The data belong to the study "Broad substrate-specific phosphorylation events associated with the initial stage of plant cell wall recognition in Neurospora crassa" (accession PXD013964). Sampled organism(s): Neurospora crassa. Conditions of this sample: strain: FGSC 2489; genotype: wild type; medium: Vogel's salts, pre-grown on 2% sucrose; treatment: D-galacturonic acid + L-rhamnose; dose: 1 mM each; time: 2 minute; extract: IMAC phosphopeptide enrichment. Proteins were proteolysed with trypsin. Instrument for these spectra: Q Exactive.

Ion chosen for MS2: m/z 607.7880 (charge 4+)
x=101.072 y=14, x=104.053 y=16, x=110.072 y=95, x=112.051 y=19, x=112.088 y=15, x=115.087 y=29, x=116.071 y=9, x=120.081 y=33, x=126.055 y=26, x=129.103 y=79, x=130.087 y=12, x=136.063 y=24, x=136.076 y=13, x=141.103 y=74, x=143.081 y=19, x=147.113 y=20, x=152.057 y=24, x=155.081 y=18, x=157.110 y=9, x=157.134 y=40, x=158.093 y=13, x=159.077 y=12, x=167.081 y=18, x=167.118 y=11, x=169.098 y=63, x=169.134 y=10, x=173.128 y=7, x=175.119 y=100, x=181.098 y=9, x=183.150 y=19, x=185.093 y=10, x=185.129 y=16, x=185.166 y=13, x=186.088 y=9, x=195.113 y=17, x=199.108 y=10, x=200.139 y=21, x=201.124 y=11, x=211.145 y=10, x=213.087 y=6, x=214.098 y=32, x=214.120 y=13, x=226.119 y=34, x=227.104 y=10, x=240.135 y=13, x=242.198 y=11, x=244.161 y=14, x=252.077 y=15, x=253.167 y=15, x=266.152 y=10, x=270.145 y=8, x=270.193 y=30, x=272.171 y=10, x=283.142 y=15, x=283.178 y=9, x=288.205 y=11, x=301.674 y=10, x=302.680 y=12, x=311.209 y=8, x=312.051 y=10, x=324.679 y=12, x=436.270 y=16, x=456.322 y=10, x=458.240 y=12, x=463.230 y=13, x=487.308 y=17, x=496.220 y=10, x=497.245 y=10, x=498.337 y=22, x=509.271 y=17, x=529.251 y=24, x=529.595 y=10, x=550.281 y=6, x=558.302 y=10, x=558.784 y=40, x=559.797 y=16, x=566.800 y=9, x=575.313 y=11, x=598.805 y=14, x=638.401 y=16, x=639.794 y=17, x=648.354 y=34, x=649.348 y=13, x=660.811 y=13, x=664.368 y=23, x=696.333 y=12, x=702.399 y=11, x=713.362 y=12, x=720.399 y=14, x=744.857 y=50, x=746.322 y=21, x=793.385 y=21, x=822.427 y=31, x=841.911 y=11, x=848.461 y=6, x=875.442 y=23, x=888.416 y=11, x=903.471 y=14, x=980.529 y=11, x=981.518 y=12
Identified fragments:
| m/z | ion |
|---|---|
| 175.12 | y_1 |
| 744.86 | y_15++ |
| 648.35 | b_6-H3PO4 |
| 270.19 | b_2 |
| 529.25 | y_16+++ |
| 746.32 | b_6 |
| 793.39 | y_16++ |
| 487.31 | y_4 |
| 436.27 | b_4-H3PO4 |
| 112.09 | immonium R-NH3 |
| 253.17 | b_2-NH3 |
| 244.16 | y_4++ |
| 660.81 | y_13++ |
| 158.09 | y_1-NH3 |
| 324.68 | b_6-H3PO4++ |
| 696.33 | y_14++ |
| 841.91 | y_17++ |
| 242.20 | a_2 |
| 301.67 | y_5++ |
| 266.15 | internal PPA |
| 157.11 | y_1-H2O |
| 270.15 | internal PAT |
Proposed sequence: RIPS[Phospho]PDPPPATASAGESDDGVRR [strong, 90%]
Chemical formula: C97H159N32O39P
Monoisotopic mass: 2427.1180 Da
Explained intensity: 24%
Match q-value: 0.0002
Organism: Neurospora crassa
Order not shown by the fragments: R1-I2, P3-D6, T11-D18, G20-R22